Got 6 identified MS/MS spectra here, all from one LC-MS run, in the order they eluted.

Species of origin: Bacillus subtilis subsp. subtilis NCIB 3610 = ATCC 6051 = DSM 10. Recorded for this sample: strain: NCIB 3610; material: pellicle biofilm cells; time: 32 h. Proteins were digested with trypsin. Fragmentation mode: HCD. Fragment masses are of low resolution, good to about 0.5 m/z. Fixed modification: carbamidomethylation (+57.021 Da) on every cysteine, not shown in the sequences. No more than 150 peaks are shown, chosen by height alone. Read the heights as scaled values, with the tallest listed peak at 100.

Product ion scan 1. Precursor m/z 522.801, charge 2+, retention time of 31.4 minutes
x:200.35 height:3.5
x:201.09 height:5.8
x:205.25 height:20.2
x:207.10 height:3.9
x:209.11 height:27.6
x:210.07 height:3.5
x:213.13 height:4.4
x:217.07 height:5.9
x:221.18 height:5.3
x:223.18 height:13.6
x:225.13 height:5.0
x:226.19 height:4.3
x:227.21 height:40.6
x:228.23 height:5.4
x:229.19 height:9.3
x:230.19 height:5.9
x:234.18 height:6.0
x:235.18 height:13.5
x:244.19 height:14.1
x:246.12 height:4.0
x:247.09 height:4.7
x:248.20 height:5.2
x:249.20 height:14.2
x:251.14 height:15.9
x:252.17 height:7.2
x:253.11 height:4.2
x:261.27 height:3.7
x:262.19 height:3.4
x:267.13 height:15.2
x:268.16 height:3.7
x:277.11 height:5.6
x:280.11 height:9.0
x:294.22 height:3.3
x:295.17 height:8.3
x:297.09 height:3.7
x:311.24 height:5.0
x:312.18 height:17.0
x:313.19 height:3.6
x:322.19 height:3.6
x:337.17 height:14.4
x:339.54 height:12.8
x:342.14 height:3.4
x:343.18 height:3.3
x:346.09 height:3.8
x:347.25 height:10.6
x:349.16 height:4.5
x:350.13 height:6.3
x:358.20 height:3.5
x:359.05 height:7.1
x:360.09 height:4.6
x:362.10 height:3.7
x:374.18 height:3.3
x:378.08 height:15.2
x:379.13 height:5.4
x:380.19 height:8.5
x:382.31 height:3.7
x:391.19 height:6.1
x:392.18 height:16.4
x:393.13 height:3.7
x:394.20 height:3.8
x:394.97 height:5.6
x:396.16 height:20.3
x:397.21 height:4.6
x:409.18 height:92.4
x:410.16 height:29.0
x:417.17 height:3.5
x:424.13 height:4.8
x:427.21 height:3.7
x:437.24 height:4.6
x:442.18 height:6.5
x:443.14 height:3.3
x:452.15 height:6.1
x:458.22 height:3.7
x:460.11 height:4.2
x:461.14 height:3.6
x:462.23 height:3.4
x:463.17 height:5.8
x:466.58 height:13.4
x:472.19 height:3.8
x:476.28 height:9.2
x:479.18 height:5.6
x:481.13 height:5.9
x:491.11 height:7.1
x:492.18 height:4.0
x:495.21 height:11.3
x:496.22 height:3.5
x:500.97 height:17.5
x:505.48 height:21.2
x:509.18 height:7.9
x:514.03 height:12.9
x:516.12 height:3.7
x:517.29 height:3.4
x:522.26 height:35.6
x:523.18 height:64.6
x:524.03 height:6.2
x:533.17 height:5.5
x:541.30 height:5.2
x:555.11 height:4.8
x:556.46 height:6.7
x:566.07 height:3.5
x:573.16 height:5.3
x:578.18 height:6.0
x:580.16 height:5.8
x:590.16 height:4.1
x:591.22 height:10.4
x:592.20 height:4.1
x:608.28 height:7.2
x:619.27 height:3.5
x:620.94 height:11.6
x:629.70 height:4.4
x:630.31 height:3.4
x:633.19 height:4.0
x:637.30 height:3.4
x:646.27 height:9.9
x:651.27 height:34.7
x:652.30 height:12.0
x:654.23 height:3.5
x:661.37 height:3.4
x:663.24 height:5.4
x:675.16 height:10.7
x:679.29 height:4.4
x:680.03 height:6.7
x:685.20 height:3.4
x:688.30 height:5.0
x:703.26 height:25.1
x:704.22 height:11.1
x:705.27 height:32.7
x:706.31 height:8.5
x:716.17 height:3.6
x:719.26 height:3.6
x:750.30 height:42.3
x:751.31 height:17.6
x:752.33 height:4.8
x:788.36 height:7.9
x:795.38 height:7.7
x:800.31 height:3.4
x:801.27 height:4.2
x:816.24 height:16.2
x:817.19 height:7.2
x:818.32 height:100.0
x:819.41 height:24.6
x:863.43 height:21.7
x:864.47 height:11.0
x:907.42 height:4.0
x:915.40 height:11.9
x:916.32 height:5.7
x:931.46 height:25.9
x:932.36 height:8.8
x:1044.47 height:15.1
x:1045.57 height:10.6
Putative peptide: ILLNDETVK
Confidence: high, 99%
Modified residues: none | Neutral mass: 1043.587 Da
Explained peaks: 818.32 y7 | 227.21 b2 | 705.27 y6 | 209.11 b2-H2O | 931.46 y8 | 819.41 y7 13C | 312.18 a3 | 514.03 precursor-H2O++ | 347.25 y3 | 591.22 y5 | 229.19 y2-NH3 | 476.28 y4 | 932.36 y8 13C | 706.31 y6 13C | 437.24 b4-NH3 | 592.20 y5 13C | 246.12 y2 | 322.19 b3-H2O

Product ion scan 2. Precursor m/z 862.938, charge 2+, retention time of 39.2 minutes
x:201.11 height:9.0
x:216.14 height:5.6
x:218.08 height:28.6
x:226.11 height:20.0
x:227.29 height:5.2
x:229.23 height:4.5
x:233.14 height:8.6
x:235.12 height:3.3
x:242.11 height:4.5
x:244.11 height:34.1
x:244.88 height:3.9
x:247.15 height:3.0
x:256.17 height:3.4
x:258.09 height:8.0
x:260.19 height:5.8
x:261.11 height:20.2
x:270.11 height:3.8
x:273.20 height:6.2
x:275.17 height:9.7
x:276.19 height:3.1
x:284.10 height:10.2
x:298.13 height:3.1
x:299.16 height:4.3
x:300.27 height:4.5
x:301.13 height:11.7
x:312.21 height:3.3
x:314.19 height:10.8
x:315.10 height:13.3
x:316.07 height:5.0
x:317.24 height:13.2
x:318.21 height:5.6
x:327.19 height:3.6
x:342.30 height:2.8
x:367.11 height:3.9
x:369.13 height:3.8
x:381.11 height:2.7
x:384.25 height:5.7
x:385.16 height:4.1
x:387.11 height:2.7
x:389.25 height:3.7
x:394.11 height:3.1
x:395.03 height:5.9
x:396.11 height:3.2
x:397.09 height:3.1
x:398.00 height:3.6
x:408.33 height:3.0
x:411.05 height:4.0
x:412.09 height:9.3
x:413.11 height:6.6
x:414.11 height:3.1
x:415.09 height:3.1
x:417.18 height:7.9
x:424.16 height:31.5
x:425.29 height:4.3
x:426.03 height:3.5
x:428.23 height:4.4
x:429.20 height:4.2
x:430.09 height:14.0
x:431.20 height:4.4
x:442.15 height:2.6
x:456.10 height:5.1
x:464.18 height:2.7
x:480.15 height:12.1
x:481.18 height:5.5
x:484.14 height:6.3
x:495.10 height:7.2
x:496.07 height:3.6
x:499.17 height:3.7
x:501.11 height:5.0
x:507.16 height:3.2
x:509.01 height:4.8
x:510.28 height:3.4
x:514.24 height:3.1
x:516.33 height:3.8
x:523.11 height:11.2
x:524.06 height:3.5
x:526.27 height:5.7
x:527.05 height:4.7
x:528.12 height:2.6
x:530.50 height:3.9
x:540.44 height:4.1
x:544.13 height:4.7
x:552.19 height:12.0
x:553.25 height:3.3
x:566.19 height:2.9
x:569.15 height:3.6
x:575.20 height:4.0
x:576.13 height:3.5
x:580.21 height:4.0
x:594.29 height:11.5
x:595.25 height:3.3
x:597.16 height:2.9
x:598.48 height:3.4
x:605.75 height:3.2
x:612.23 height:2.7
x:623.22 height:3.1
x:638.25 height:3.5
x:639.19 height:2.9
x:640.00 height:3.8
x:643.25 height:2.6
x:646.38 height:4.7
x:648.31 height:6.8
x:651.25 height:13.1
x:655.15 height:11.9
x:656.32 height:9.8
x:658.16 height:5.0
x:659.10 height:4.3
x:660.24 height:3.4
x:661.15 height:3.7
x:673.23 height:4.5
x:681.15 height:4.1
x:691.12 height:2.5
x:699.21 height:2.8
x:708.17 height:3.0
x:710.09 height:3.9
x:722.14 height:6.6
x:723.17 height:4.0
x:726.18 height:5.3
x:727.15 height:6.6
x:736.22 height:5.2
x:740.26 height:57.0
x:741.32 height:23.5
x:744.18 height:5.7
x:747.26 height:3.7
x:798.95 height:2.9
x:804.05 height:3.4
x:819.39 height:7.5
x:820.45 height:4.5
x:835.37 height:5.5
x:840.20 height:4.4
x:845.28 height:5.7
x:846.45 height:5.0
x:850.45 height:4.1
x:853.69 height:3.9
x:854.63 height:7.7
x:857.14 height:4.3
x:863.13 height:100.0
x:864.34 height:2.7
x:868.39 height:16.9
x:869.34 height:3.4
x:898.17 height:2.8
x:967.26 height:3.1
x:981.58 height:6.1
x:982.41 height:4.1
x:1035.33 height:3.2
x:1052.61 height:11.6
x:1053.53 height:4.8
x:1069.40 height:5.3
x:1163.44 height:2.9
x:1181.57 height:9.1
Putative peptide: ENWNEALKPYYVAK
Confidence: high, 99%
Modified residues: none | From protein: Uncharacterized sugar epimerase YhfK (yhfK, O07609) | Protein positions: 120-133 | Neutral mass: 1723.861 Da
Explained peaks: 740.26 y6 | 244.11 b2 | 218.08 y2 | 741.32 y6 13C | 226.11 b2-H2O | 868.39 y7 | 430.09 b3 | 317.24 y3 | 480.15 y4 | 655.15 b5-H2O | 1052.61 y9 | 412.09 b3-H2O | 1181.57 y10 | 201.11 y2-NH3 | 648.31 y11++ | 727.15 b6-NH3 | 981.58 y8 | 744.18 b6 | 526.27 b4-H2O | 216.14 a2 | 726.18 b6-H2O | 1053.53 y9 13C | 544.13 b4 | 673.23 b5 | 431.20 b3 13C | 299.16 y3-H2O | 982.41 y8 13C | 869.34 y7 13C | 643.25 y5

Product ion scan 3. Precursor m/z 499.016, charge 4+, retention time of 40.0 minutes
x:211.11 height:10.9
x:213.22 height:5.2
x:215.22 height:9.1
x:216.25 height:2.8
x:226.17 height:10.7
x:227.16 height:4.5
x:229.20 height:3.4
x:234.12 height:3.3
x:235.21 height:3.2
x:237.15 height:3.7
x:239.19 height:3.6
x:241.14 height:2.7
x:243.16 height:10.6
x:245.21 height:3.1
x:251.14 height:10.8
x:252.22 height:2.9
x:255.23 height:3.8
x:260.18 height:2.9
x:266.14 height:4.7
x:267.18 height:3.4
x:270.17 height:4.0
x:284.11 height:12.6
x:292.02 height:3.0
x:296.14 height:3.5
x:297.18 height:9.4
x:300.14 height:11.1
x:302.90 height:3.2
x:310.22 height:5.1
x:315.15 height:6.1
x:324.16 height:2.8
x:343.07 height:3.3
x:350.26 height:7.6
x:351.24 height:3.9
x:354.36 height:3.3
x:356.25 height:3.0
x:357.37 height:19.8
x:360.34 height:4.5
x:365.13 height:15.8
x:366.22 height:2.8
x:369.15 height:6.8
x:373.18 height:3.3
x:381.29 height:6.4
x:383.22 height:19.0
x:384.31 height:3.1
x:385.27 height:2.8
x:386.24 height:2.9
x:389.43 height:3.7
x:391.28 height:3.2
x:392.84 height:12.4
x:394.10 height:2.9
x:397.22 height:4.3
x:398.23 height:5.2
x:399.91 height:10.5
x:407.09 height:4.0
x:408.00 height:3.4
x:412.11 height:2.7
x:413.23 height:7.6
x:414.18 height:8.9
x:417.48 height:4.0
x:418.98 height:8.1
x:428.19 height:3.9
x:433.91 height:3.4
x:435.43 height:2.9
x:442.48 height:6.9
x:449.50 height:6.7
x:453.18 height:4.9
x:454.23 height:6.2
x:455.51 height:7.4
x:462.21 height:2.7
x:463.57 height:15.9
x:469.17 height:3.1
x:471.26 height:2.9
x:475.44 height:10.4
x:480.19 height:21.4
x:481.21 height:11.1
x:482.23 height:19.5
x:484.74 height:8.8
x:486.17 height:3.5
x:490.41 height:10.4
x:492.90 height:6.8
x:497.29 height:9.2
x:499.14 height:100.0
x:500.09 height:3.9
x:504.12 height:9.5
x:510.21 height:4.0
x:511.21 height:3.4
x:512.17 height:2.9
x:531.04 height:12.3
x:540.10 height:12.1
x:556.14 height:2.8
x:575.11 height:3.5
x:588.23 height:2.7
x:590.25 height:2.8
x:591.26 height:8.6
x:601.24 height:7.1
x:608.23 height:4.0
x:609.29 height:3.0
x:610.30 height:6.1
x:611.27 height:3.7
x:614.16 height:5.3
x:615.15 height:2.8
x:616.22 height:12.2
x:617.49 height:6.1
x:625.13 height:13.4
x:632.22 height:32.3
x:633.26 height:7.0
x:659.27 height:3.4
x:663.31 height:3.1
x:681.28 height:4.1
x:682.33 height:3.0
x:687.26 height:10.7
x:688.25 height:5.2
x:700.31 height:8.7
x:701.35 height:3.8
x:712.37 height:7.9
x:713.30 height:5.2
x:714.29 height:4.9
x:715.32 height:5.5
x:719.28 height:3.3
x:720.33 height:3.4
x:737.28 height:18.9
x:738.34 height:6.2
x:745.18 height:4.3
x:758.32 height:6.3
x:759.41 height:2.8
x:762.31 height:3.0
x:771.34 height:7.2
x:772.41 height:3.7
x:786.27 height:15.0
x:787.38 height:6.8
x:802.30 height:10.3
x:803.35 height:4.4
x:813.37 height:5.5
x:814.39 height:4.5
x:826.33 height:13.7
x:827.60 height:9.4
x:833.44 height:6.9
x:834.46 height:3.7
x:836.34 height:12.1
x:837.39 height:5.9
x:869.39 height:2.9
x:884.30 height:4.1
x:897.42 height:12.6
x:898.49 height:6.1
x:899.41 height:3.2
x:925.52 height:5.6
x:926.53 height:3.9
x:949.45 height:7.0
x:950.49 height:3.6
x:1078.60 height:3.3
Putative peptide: KMEDAGLGIELVEQPVHK
Confidence: high, 99%
Modified residues: none | From protein: L-Ala-D/L-Glu epimerase (ykfB, O34508) | Protein positions: 207-224 | Neutral mass: 1992.035 Da
Explained peaks: 632.22 b6 | 480.19 y4 | 383.22 y3 | 737.28 y6 | 365.13 y3-H2O | 625.13 y11++ | 284.11 y2 | 540.10 y9++ | 836.34 y7 | 475.44 y8++ | 802.30 b8 | 504.12 b4 | 949.45 y8 | 633.26 b6 13C | 738.34 y6 13C | 837.39 y7 13C | 614.16 b6-H2O | 266.14 y2-H2O | 803.35 b8 13C | 681.28 y12++ | 608.23 y5 | 950.49 y8 13C | 575.11 b5 | 486.17 b4-H2O | 720.33 y6-NH3 | 1078.60 y9 | 384.31 y3 13C | 590.25 y5-H2O | 366.22 y3-H2O 13C | 462.21 y4-H2O

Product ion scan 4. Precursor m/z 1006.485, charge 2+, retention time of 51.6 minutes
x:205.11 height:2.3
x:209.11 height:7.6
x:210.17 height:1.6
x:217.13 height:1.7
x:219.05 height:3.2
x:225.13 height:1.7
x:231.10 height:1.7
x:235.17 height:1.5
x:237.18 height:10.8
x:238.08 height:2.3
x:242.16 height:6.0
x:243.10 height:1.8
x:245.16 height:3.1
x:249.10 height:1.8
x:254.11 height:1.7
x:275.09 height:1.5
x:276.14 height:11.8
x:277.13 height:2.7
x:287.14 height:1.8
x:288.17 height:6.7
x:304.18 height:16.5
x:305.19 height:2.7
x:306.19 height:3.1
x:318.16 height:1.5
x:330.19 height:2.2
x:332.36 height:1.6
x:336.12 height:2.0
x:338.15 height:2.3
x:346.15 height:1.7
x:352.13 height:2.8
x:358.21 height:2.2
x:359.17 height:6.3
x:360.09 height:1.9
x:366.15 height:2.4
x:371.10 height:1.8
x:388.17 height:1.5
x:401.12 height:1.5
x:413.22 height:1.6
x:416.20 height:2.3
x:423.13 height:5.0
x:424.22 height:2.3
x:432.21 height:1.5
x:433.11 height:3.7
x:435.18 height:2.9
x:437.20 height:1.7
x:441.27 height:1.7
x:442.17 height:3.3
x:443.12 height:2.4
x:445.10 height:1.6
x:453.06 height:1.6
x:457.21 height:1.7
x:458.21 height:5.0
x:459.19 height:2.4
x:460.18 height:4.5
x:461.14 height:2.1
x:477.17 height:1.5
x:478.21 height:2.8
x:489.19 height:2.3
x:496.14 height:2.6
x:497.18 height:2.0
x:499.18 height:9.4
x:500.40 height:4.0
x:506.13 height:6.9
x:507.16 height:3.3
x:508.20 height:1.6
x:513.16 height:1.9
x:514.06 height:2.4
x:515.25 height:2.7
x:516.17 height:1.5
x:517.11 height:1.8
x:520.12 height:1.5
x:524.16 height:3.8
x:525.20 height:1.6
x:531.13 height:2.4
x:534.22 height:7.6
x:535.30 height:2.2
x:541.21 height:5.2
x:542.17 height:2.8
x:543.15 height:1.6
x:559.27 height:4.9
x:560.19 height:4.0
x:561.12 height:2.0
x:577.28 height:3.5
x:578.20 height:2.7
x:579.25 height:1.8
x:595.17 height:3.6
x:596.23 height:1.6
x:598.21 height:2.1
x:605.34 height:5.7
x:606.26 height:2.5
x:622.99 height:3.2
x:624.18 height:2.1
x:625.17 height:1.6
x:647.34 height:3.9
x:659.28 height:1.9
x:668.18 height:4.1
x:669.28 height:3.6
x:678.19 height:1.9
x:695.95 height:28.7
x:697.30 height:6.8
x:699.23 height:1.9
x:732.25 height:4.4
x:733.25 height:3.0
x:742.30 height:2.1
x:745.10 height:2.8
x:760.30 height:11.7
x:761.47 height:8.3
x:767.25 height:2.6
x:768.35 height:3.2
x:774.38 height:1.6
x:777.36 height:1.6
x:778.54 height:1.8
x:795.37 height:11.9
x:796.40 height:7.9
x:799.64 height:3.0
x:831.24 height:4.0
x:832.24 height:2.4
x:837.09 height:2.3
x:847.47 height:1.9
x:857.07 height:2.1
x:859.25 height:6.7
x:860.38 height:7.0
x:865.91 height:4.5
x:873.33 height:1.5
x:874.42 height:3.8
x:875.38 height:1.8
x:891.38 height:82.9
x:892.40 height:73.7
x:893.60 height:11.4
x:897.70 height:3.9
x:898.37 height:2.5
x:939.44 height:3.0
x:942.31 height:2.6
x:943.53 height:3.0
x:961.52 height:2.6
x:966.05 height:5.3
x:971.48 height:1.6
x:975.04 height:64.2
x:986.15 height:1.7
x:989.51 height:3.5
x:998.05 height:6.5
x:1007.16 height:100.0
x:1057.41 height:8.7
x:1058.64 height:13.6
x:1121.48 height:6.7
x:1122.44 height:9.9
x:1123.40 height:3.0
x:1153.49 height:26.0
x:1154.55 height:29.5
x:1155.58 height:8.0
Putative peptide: AFGM(ox)TVHVFDPFLTEER
Confidence: high, 99%
Modified residues: oxidation on M4 | From protein: D-3-phosphoglycerate dehydrogenase (serA, P35136) | Protein positions: 159-175 | Neutral mass: 2010.955 Da
Explained peaks: 891.38 y7 | 1153.49 y9 | 304.18 y2 | 795.37 y13++ | 276.14 b3 | 760.30 b7 | 534.22 y4 | 506.13 b5-H2O | 1121.48 b10 | 859.25 b8 | 605.34 b6-H2O | 423.13 b4 | 647.34 y5 | 524.16 b5 | 874.42 y7-NH3 | 433.11 y3 | 219.05 b2 | 496.14 a5 | 606.26 b6-H2O 13C | 535.30 y4 13C | 742.30 b7-H2O | 287.14 y2-NH3 | 875.38 y7-NH3 13C | 525.20 b5 13C

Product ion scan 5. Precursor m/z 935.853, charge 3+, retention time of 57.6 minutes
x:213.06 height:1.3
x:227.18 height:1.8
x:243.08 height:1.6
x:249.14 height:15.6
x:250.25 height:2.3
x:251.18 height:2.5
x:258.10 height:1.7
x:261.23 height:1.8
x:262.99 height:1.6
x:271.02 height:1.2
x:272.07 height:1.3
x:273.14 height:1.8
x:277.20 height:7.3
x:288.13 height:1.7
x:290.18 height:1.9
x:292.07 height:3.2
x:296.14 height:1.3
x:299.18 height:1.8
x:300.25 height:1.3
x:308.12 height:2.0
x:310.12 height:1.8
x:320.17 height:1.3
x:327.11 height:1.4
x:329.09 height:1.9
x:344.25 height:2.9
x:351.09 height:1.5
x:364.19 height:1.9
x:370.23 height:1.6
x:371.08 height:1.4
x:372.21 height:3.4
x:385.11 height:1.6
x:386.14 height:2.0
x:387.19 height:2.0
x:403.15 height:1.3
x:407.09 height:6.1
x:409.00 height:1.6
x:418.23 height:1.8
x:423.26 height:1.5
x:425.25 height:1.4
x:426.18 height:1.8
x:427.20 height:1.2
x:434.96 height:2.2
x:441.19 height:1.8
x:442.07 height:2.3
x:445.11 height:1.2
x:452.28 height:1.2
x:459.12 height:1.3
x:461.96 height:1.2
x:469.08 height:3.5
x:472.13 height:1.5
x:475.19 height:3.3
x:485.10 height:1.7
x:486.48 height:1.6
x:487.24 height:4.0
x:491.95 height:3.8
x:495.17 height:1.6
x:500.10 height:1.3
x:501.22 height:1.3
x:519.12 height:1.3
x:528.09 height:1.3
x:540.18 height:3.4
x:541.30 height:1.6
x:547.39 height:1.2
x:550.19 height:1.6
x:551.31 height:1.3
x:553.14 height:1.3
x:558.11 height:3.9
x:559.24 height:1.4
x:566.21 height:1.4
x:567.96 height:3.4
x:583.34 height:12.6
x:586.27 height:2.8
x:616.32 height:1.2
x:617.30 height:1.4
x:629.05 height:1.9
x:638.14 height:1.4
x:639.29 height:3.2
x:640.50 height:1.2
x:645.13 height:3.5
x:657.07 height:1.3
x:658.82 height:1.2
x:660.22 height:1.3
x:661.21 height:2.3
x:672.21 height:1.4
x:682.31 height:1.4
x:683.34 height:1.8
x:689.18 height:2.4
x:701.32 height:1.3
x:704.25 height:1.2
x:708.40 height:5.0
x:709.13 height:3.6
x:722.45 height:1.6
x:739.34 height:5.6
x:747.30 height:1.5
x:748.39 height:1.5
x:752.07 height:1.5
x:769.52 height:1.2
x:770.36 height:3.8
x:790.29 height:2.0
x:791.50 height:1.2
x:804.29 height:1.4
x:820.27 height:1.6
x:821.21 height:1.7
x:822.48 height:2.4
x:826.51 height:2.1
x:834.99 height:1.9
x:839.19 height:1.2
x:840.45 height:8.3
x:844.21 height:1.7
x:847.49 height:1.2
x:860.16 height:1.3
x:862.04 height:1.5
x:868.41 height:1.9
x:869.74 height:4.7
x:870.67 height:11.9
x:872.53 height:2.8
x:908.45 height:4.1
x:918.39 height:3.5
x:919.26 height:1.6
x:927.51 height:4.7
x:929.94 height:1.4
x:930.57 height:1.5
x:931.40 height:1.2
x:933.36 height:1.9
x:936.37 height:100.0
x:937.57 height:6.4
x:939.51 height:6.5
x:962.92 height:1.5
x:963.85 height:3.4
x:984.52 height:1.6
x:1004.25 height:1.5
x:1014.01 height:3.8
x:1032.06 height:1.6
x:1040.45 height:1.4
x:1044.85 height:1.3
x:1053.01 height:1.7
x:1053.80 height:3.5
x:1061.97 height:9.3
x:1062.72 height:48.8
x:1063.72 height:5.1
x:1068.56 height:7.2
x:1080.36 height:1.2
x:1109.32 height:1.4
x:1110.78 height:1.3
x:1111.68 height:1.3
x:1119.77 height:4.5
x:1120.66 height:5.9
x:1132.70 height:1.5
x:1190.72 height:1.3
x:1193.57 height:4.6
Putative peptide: LYSGFDPTADSLHIGHLLPILTLRR
Confidence: high, 99%
Modified residues: none | From protein: Tyrosine--tRNA ligase 1 (tyrS1, P22326) | Protein positions: 34-58 | Neutral mass: 2804.537 Da
Explained peaks: 249.14 a2 | 1061.97 y19++ | 277.20 b2 | 708.40 y19+++ | 927.51 y16++ | 1193.57 y21++ | 1119.77 y20++ | 364.19 b3 | 683.34 b6

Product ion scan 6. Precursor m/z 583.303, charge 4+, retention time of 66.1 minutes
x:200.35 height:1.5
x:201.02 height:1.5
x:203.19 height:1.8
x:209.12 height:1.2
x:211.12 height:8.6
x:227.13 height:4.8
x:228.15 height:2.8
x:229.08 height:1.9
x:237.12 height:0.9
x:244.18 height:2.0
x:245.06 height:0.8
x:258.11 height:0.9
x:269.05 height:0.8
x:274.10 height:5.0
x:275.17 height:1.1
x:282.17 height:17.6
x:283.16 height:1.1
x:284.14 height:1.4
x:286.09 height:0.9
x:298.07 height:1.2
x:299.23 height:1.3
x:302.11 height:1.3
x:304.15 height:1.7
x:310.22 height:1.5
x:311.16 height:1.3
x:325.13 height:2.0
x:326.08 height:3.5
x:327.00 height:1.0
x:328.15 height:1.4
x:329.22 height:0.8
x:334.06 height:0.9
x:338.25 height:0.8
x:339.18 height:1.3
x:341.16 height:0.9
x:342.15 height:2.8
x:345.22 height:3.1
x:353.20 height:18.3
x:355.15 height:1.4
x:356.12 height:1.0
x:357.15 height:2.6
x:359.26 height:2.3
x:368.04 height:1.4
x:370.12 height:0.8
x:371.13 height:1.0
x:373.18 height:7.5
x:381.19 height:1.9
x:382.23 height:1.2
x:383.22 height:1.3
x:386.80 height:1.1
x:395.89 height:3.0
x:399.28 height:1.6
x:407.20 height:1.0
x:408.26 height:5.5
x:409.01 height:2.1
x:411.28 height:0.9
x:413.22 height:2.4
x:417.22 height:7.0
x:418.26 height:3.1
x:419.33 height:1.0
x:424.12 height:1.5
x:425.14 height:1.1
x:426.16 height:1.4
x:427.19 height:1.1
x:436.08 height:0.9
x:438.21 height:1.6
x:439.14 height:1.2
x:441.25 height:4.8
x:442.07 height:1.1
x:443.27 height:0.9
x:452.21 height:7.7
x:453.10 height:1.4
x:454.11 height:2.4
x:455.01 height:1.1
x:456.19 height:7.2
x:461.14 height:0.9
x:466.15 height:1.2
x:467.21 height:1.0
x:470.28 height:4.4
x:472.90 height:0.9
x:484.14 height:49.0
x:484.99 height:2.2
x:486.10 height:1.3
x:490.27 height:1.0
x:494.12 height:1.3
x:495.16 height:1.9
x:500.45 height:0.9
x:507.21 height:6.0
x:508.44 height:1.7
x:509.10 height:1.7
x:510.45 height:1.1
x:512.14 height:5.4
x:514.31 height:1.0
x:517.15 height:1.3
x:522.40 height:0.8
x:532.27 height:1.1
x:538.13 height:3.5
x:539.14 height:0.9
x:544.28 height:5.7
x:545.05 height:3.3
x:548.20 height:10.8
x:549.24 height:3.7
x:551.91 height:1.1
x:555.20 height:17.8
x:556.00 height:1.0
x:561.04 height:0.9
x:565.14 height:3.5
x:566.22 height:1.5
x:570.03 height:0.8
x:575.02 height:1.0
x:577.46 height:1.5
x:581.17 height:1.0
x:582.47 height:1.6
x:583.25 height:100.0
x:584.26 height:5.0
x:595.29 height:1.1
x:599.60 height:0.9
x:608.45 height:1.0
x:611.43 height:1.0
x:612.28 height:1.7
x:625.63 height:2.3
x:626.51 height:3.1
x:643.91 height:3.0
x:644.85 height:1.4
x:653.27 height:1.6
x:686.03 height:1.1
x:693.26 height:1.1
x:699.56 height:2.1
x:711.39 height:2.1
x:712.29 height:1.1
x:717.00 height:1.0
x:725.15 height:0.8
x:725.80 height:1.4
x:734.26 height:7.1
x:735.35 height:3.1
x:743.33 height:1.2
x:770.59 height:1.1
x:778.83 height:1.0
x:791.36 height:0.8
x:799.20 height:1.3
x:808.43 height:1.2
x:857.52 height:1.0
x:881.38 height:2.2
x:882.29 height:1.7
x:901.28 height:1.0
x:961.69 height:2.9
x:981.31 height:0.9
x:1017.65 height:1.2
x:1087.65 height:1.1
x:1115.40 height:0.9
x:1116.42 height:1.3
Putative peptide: AQPISFAHHLLAYFWMLER
Confidence: high, 99%
Modified residues: none | From protein: Argininosuccinate lyase (argH, O34858) | Protein positions: 160-178 | Neutral mass: 2329.183 Da
Explained peaks: 484.14 b13+++ | 548.20 y4 | 734.26 y5 | 417.22 y3 | 441.25 y6++ | 549.24 y4 13C | 735.35 y5 13C | 881.38 y6 | 304.15 y2